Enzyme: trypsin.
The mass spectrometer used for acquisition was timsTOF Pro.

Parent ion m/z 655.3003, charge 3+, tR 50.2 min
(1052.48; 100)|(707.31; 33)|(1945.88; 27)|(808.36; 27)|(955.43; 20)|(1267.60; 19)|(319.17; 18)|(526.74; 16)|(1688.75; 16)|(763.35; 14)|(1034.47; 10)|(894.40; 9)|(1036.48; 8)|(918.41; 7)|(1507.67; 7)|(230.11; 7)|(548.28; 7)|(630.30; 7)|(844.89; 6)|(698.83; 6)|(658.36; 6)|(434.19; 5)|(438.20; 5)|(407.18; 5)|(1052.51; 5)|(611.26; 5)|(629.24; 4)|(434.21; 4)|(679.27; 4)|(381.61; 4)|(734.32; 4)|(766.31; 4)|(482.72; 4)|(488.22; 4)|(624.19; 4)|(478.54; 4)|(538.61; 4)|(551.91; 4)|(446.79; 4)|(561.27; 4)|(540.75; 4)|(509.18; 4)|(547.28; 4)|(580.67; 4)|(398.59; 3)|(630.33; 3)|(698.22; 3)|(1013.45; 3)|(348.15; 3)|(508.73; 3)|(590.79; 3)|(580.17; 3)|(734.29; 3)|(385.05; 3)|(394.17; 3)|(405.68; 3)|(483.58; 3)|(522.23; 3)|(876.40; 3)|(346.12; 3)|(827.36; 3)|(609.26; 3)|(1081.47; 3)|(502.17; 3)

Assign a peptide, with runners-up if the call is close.
1. QFYEESKPFTC[Carbamidomethyl]LDGSR | 99%

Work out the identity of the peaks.
m/z 319.17: y3
m/z 346.12: internal EES
m/z 434.19: y4
m/z 522.23: internal FTC[Carbamidomethyl]L
m/z 526.74: y9 2+
m/z 547.28: y5
m/z 590.79: y10 2+
m/z 679.27: b5-H2O
m/z 698.83: y12 2+
m/z 707.31: y6
m/z 734.32: internal PFTC[Carbamidomethyl]LD
m/z 763.35: y13 2+
m/z 766.31: b6-H2O
m/z 808.36: y7
m/z 844.89: y14 2+
m/z 918.41: y15 2+
m/z 955.43: y8
m/z 1034.47: y9-H2O
m/z 1052.48: y9
m/z 1267.60: y11
m/z 1507.67: y13-H2O
m/z 1688.75: y14

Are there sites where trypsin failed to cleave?
No site was missed.

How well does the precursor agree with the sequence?
The m/z should be 655.3000 in theory, so the error is +0.5 ppm.

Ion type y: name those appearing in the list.
y3, y4, y5, y6, y7, y8, y9, y10, y11, y12, y13, y14 and y15.

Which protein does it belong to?
Glucosidase 2 subunit beta (A0A8C2Q2T2, Cyprinus carpio), residues 34 to 49 (not unique: other genes encoding it, 18).